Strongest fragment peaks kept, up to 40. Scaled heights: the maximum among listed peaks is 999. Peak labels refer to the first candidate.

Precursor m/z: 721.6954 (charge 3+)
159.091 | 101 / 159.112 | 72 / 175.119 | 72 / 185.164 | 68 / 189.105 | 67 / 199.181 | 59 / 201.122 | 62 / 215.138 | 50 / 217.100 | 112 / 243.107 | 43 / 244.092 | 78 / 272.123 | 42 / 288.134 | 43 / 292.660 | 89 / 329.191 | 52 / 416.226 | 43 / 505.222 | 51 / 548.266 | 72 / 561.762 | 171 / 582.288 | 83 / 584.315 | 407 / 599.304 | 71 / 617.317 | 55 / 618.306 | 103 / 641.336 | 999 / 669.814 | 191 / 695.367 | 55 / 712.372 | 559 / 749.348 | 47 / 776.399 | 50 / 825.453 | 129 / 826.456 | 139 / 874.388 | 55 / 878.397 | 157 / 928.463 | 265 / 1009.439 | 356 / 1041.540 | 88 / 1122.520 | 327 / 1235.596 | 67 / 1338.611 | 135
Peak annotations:
y1	175.119
internal LC-CO	189.105
internal LC	217.100
b3	244.092
internal CLA	288.134
y6^2	292.660
y3	329.191
y4	416.226
b10^2	505.222
b11^2	561.762
y6	584.315
b12^2	618.306
y7	641.336
b13^2	669.814
y8	712.372
b8	749.348
y9	825.453
b9	878.397
y10	928.463
b10	1009.439
y11	1041.540
b11	1122.520
b12	1235.596
b13	1338.611
Putative IDs:
  DAGSPHALEMLLCLAGPASGPR (99%)
PTMs: none; Chemical formula: C92H151N27O29S2; Calculated mass: 2162.0612 Da; Mass error: +1.4 ppm; Bonds covered: 13 of 21; Source protein: Probable inactive tRNA-specific adenosine deaminase-like protein 3 (ADAT3, Q96EY9); Organism: Homo sapiens; Order taken from the database: D1-G3, S4-L8, P17-A18, G20-P21

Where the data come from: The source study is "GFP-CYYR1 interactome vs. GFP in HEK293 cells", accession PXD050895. The material is from Homo sapiens. The digesting enzyme was trypsin. Mass spectrometer: Q Exactive HF-X. Fragmentation method: HCD.